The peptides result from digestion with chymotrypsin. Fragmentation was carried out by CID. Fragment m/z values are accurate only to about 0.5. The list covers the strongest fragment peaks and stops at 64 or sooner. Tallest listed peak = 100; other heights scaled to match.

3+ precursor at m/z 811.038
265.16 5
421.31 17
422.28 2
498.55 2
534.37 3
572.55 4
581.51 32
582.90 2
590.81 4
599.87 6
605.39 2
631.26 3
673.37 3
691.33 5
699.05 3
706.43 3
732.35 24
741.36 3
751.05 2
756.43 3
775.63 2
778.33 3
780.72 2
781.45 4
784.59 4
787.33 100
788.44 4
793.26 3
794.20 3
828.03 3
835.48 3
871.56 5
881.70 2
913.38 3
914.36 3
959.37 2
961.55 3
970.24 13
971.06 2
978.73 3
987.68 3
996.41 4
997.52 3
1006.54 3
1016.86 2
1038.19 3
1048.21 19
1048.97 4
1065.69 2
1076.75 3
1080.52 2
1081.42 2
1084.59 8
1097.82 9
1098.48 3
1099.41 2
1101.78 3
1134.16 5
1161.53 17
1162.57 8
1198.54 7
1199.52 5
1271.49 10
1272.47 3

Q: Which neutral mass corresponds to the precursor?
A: 2430.092 Da = 3 × (m/z − 1.00728).

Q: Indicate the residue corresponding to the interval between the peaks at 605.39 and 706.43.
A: Observed difference: 101.04. Matching residue: threonine (T). Residue mass: 101.05.

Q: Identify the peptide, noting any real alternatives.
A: TFQQNASSM[+15.9949]C[+57.0215]VPDQDTAIRVF (very high)

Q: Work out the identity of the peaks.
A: {"265.16": "y2+", "421.31": "y3+", "422.28": "y3+ isotope", "534.37": "y4+", "581.51": "y10++", "605.39": "y5+", "706.43": "y6+", "784.59": "y13++", "828.03": "y14++", "871.56": "y15++", "1161.53": "y10+", "1162.57": "y10+ isotope"}

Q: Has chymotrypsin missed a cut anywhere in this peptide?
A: After F2; 1 in total.

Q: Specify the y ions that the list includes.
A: y2, y3, y4, y5, y6, y10, y13, y14 and y15.